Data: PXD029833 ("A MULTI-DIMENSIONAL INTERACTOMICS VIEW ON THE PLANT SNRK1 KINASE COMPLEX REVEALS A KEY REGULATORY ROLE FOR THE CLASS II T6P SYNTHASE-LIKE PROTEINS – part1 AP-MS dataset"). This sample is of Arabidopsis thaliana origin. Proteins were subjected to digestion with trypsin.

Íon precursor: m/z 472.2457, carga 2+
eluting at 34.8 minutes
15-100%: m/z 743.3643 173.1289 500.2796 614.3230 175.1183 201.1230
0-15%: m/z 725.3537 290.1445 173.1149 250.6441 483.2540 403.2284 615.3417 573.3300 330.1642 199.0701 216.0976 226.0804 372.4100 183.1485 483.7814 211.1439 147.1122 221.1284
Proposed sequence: SIENPIDR
Probability correct: 0.99
PTMs: none | Share of listed intensity explained: 92% | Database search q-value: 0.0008 | Peptide ends: one end was not made by the enzyme | Residues the ladder does not order: S1-I2
Peaks accounted for: a(2) = 173.1289, y(1) = 175.1183, PI-28 internal = 183.1485, b(2) = 201.1230, PI internal = 211.1439, y(4)^2 = 250.6441, y(2) = 290.1445, b(3) = 330.1642, y(3) = 403.2284, y(4)-17 = 483.2540, y(4) = 500.2796, y(5) = 614.3230, y(6)-18 = 725.3537, y(6) = 743.3643